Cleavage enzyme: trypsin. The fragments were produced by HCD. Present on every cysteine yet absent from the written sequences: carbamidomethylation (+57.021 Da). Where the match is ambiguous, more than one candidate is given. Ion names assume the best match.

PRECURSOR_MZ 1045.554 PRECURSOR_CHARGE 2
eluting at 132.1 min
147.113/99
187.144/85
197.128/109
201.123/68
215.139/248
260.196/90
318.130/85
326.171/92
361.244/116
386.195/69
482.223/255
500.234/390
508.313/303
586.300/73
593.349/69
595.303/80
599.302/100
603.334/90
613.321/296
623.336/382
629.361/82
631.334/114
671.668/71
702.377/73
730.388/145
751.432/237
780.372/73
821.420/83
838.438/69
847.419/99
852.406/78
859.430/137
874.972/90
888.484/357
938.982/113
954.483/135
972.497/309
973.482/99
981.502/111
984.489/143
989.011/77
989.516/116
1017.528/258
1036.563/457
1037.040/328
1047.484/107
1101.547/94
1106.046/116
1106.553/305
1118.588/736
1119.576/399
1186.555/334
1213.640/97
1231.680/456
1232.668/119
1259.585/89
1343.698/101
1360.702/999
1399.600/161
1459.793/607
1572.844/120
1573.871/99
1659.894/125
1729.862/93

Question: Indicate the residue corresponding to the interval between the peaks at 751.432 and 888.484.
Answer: The difference is 137.052, which corresponds to histidine (H), residue mass 137.059.

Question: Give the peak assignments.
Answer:
| m/z | ion |
|---|---|
| 147.11 | y1 |
| 187.14 | a2 |
| 197.13 | b2-H2O |
| 201.12 | int(SL) |
| 215.14 | b2 |
| 260.20 | y2 |
| 318.13 | int(TES) |
| 326.17 | b3-H2O |
| 361.24 | y3 |
| 500.23 | b5-H2O |
| 508.31 | y4 |
| 603.33 | a6 |
| 613.32 | b6-H2O |
| 623.34 | y5 |
| 631.33 | b6 |
| 730.39 | b7 |
| 751.43 | y6 |
| 859.43 | b8 |
| 888.48 | y7 |
| 972.50 | b17++ |
| 989.01 | y17++ |
| 989.52 | y17++ M+1 |
| 1017.53 | y8 |
| 1036.56 | precursor-H2O++ |
| 1037.04 | precursor-NH3++ |
| 1101.55 | y9-NH3 |
| 1118.59 | y9 |
| 1213.64 | y10-H2O |
| 1231.68 | y10 |
| 1343.70 | y11-NH3 |
| 1360.70 | y11 |
| 1459.79 | y12 |
| 1572.84 | y13 |
| 1659.89 | y14 |
| 1729.86 | b15 |

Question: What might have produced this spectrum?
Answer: ITESSLVEITEHKDFTLK (secure)

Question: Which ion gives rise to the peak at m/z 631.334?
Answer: m/z 631.334, ion b6, the first 6 residues (ITESSL), charge 1+.

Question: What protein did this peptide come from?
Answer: Protein SCAF11 (SCAF11, Q99590), residues 584 to 601.

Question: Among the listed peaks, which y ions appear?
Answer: y1, y2, y3, y4, y5, y6, y7, y8, y9, y10, y11, y12, y13, y14 and y17.

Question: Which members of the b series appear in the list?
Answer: b2, b6, b7, b8, b15 and b17.